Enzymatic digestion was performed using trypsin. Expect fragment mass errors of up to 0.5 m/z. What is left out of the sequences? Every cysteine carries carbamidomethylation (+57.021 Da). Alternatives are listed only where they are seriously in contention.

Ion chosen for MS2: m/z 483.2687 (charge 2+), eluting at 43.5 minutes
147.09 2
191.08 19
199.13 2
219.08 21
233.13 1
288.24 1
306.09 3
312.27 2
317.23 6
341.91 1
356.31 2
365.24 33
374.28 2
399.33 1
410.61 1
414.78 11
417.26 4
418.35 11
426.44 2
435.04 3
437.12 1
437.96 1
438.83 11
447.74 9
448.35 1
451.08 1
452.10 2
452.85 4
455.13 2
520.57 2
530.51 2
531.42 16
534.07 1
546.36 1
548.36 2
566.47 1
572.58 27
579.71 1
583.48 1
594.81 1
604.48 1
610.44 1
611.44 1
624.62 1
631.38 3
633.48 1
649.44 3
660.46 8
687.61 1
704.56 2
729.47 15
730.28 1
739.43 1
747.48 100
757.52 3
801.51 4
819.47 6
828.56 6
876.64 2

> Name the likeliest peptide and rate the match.
1) AFSEITGIK (99%)

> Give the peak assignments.
y7 (747.48), y7-H2O²⁺ (365.24), b2 (219.08), a2 (191.08), y5 (531.42), y7-H2O (729.47), y8-H2O²⁺ (438.83), y4 (418.35), y8²⁺ (447.74), y6 (660.46), b8 (819.47), y3 (317.23), b4-H2O (417.26), b8-H2O (801.51), b6 (649.44), b3 (306.09), b6-H2O (631.38), y1 (147.09), y7²⁺ (374.28), y7-H2O+i (730.28)

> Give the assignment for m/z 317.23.
Assignment for m/z 317.23: y3, i.e. the last 3 residues (GIK), charge 1+.

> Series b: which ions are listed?
b2, b3, b6 and b8.

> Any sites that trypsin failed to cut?
Zero missed sites.

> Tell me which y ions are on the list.
y1, y3, y4, y5, y6, y7 and y8.